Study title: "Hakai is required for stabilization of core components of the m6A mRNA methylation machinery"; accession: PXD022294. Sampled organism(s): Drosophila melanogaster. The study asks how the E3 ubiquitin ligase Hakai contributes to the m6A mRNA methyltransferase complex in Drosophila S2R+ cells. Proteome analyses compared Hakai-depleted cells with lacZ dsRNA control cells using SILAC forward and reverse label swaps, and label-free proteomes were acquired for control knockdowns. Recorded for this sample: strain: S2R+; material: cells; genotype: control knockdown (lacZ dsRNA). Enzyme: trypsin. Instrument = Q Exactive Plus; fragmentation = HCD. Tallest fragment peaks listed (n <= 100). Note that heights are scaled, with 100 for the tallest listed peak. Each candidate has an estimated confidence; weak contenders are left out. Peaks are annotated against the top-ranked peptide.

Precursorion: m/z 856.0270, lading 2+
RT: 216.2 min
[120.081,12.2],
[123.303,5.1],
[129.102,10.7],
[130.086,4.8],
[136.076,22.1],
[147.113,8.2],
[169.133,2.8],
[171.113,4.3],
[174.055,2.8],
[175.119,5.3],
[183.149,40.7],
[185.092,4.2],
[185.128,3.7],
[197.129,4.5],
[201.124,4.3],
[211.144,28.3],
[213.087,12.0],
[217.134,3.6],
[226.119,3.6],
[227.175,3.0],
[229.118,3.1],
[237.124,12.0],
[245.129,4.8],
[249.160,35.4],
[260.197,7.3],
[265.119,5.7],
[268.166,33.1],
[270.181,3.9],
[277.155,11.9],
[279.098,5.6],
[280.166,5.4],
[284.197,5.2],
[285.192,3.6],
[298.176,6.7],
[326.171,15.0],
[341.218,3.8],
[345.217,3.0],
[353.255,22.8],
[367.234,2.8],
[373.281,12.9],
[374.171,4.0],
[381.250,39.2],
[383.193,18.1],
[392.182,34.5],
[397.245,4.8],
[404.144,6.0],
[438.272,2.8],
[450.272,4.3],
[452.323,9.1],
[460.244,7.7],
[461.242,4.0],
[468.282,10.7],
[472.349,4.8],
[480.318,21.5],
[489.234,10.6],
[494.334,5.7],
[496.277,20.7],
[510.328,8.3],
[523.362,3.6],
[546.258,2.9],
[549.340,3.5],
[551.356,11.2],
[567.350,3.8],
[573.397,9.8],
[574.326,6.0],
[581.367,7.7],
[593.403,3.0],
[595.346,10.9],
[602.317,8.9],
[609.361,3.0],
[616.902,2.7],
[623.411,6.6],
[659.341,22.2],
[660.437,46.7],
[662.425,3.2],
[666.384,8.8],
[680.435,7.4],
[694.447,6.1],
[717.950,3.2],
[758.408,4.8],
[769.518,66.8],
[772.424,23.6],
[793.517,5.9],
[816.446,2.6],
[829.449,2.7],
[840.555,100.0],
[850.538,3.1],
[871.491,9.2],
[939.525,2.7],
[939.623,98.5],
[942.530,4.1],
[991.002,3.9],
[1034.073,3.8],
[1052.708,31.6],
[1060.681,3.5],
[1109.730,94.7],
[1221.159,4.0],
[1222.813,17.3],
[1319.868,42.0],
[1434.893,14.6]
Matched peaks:
ion	m/z
y1 +K	147.11
y2 +L	260.20
y3 +L	373.28
y4 +V	472.35
y5 +T	573.40
y7 +PV	769.52
y8 +A	840.56
y9 +V	939.62
y10 +L	1052.71
y11 +G	1109.73
y12 +L	1222.81
y13 +P	1319.87
y13 2+	660.44
y14 +D	1434.89
y14 2+	717.95
b2 +IY	277.16
b3 +D	392.18
b4 +P	489.23
b5 +L	602.32
b6 +G	659.34
b7 +L	772.42
b8 +V	871.49
b9 +A	942.53
y1-H2O	129.10
y1-NH3	130.09
b3-H2O	374.17
a2	249.16
a4	461.24
a5	574.33
int(PV-CO)	169.13
int(LG)	171.11
int(PL-CO)	183.15
int(DP-CO)	185.09
int(PV)	197.13
int(VT)	201.12
int(PL)	211.14
int(DP)	213.09
int(LL)	227.18
int(PLG)	268.17
int(GLV)	270.18
int(YD)	279.10
int(PVT-H2O)	280.17
int(LGL)	284.20
int(PVT)	298.18
int(DPL)	326.17
int(GLVA)	341.22
int(VAPV)	367.23
int(PLGL)	381.25
int(DPLG)	383.19
int(PVTV)	397.25
int(PLGLV)	480.32
int(PVTVL)	510.33
int(PLGLVA)	551.36
int(PVTVLL)	623.41
Y immonium	136.08
Top hit: IYDPLGLVAPVTVLLK
Estimated probability: 0.99
Alternatives: none close
PTMs: none
Monoisotopic mass: 1710.0331 Da
Explained intensity: 80%
Bond coverage: 13 of 15
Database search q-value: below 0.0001
Residues whose order the peaks leave open: I1-Y2, P10-V11